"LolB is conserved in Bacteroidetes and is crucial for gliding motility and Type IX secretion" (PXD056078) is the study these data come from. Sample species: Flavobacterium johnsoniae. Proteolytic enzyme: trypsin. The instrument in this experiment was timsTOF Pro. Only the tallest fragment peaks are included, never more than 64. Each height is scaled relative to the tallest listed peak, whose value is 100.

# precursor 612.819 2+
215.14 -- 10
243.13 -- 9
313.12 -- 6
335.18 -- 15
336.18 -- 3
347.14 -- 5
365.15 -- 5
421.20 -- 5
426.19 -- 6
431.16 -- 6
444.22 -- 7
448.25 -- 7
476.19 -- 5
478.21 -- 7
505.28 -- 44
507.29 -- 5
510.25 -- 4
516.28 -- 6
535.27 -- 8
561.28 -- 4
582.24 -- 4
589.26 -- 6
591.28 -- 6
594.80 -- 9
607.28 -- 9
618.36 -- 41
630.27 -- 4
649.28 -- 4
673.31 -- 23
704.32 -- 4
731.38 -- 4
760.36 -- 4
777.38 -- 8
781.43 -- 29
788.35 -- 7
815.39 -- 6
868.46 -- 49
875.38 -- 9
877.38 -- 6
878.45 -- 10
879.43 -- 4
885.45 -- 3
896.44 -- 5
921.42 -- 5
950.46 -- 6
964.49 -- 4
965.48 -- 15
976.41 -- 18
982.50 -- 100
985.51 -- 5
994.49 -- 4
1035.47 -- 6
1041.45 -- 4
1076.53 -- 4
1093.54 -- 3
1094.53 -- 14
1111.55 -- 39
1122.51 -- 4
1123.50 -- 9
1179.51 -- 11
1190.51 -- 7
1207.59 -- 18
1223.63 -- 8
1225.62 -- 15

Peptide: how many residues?
Peptide length = 11 residues.

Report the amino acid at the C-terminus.
Lysine (K).

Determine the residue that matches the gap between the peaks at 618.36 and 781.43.
The interval measures 163.07 and matches tyrosine (Y), residue mass 163.06.

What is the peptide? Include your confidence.
IENSYIGIMGK
Confidence: 0.99

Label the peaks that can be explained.
* 982.50 = y9
* 868.46 = y8
* 505.28 = y5
* 618.36 = y6
* 1111.55 = y10
* 781.43 = y7
* 335.18 = y3
* 965.48 = y9-NH3
* 1094.53 = y10-NH3
* 215.14 = a2
* 607.28 = b5
* 243.13 = b2
* 777.38 = b7
* 448.25 = y4
* 426.19 = b4-H2O
* 589.26 = b5-H2O
* 365.15 = int(NSY)
* 964.49 = y9-H2O
* 760.36 = b7-NH3
* 1093.54 = y10-H2O
Further peaks fit a co-eluting peptide: FTTSDYGMFR [z=2] - y4 510.25, y5 673.31, y7 875.38, y8 976.41